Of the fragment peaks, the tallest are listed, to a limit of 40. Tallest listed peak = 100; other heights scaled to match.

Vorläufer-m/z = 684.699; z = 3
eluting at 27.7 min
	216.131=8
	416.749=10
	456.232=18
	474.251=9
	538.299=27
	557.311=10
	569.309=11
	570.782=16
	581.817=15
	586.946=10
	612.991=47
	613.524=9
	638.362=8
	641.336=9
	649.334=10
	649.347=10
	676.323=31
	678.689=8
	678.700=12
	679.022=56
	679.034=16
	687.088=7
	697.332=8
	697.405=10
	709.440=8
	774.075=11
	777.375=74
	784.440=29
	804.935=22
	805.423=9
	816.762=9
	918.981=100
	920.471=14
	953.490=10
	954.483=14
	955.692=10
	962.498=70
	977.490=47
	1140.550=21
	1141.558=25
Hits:
#1 KSPMINLKYSLTSREGDL | very strong
Calculated monoisotopic mass: 2051.0721 Da
Explained intensity: 78%
Source protein: N-acetyltransferase family 8 member 3 (Nat8f3, Q9JIY8)
Protein's organism: Mus musculus
Precursor neutral mass: 2051.075 Da
Peak identities:
216.131 b2
538.299 b9^2
557.311 b5
569.309 int(PMINL)
570.782 y10^2
581.817 b10^2
612.991 y16^3
638.362 b11^2
676.323 y6
678.700 parent-H2O^3
679.022 parent-NH3^3
679.034 parent-H2O^3 isotope
697.405 int(PMINLK)
777.375 y7
784.440 b7
804.935 y14^2
918.981 y16^2
953.490 y17-H2O^2
962.498 y17^2
977.490 y9
1140.550 y10
1141.558 y10 isotope

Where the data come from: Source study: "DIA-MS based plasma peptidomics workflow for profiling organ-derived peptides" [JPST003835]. The sample was taken from Mus musculus. Sample details: material: kidney; extract: endogenous peptide extract. Protease digestion: not performed. Acquisition was done on timsTOF HT.